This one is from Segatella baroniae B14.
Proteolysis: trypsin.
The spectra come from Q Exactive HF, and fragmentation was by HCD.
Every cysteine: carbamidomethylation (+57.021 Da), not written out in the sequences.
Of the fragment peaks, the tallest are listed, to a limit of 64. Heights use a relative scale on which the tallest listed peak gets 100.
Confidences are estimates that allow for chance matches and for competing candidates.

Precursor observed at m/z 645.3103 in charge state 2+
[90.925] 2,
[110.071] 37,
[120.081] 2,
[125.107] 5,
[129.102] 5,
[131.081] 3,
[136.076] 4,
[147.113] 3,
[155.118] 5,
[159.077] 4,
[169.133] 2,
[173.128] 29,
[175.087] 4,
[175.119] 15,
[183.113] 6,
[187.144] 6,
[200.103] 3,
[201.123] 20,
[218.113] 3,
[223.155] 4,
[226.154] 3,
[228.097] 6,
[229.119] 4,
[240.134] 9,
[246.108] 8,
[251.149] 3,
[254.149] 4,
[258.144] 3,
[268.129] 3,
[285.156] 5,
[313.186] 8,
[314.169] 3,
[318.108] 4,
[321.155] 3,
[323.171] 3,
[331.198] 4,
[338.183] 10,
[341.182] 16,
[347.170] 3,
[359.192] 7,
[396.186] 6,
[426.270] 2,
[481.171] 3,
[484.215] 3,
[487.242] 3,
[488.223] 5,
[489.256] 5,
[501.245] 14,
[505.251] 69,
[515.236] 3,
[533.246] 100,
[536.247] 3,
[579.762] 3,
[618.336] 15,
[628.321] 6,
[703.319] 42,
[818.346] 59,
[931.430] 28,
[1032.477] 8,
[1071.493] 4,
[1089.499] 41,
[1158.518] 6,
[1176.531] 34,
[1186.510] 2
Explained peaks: y1 = 175.119 | y2 = 338.183 | y3 = 501.245 | y4 = 703.319 | y5 = 818.346 | y6 = 931.430 | y7 = 1032.477 | y8 = 1089.499 | y9 = 1176.531 | b2 = 201.123 | b3 = 258.144 | b4 = 359.192 | y2-NH3 = 321.155 | y3-NH3 = 484.215 | y8-H2O = 1071.493 | y8-H2O 2+ = 536.247 | y9-H2O = 1158.518 | y9-H2O 2+ = 579.762 | b2-H2O = 183.113 | b3-H2O = 240.134 | b4-H2O = 341.182 | a2 = 173.128 | a4 = 331.198 | GT-CO internal = 131.081 | GT internal = 159.077 | SGT-H2O internal = 228.097 | ID internal = 229.119 | SGT internal = 246.108 | DW(+15.99) internal = 318.108 | DW(+15.99)Y internal = 481.171 | Imm-Y = 136.076
Leading candidate: LSGTIDW(+15.99)YYR 90%
Mods: oxidation on W7 | Chemical formula: C60H84N14O18 | Mass error: -2.1 ppm | Bond coverage: 9 of 9 | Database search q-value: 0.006 | Source protein: Outer membrane protein (PBR_0332, D8DXY3) | Location: 727-736 | Precursor neutral mass: 1288.606 Da | Order taken from the database: none